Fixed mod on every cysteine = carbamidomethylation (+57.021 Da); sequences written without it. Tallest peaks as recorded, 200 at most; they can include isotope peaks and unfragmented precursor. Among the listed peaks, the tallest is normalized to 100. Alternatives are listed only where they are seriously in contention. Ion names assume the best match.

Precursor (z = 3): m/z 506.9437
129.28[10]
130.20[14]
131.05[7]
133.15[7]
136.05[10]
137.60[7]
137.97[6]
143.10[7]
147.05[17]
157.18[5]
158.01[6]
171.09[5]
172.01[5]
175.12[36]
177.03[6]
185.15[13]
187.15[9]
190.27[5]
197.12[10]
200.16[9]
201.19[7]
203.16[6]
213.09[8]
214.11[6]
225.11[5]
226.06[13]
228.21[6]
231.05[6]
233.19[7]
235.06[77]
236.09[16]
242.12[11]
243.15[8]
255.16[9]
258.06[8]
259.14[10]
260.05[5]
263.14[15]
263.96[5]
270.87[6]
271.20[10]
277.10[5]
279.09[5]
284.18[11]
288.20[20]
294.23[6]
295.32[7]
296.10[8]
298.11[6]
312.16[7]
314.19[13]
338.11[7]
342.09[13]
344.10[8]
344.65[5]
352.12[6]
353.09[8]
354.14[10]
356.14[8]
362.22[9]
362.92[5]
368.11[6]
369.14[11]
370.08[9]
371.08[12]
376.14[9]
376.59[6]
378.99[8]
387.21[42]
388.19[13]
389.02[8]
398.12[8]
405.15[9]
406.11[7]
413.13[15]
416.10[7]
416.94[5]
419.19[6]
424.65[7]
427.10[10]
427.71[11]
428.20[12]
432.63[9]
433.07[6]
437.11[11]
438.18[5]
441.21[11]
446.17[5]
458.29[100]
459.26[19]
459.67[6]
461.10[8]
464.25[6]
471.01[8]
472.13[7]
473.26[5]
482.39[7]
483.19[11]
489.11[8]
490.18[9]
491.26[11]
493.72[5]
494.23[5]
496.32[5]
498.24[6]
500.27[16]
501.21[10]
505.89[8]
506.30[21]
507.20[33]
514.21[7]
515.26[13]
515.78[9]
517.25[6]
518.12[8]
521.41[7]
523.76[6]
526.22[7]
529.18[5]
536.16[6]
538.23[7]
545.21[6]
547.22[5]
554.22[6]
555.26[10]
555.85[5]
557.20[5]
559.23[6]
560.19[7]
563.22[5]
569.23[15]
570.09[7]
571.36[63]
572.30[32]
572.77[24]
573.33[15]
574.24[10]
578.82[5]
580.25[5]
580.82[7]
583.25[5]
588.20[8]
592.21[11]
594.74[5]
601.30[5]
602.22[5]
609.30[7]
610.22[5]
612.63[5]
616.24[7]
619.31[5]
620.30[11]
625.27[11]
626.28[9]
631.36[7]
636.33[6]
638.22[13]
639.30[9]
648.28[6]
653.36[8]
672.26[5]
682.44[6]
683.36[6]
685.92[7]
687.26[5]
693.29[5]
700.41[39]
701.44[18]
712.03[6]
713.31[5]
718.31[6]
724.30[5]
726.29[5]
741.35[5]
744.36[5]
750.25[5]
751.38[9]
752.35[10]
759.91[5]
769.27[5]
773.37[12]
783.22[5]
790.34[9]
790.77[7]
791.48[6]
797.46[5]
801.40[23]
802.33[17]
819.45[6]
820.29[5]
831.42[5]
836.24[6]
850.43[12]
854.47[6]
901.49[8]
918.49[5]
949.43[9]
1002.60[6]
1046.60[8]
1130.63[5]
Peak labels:
175.12: y1+ +R
288.20: y2+ +L
387.21: y3+ +V
458.29: y4+ +A
571.36: y5+ +L
700.41: y6+ +E
242.12: b2+ +LQ
371.08: b3+ +E
500.27: b4+ +E
718.31: b6+ +FA
819.45: b7+ +T
271.20: y2-NH3+
441.21: y4-NH3+
354.14: b3-NH3+
483.19: b4-NH3+
801.40: y7+ or b7-H2O+
388.19: y3+ iso1
459.26: y4+ iso1
701.44: y6+ iso1
Candidate: LQEEFATELAVLR (firm)
PTMs: none | Monoisotopic mass: 1517.8090 Da | Precursor error: +0.2 ppm | Matched intensity: 24% | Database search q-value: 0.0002 | Source protein: Carbohydrate-selective porin OprB (Tery_0838, Q117S3) | Position in protein: 147-159 | Stretches of unproven order: L1-Q2, F5-A6

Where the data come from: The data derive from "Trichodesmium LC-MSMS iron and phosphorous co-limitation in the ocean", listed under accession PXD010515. The sample comes from Trichodesmium erythraeum IMS101. Experimental condition: strain: IMS101. For digestion, trypsin was used. Acquisition was done on Orbitrap Fusion. Expect fragment mass errors of up to 0.5 m/z.